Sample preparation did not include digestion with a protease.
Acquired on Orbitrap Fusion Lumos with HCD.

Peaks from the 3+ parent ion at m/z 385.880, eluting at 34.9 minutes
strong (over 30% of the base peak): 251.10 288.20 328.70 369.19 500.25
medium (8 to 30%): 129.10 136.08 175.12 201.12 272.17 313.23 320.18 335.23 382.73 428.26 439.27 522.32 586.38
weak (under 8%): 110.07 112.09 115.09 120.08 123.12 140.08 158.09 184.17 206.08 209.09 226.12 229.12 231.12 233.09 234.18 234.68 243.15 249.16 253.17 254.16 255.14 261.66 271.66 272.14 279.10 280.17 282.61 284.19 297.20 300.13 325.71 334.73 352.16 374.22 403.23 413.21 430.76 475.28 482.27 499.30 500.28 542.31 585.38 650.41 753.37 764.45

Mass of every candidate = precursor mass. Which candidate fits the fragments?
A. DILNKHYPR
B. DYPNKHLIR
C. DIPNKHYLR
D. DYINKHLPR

Best fit: D

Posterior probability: 0.99
Explained peaks:
175.12	y1
272.17	y2
522.32	y4
261.66	y4++
650.41	y5
325.71	y5++
764.45	y6
382.73	y6++
439.27	y7++
279.10	b2
158.09	y1-NH3
254.16	y2-H2O
255.14	y2-NH3
374.22	y6-NH3++
430.76	y7-NH3++
753.37	b6-H2O
251.10	a2
110.07	H immonium
112.09	R-NH3 immonium
136.08	Y immonium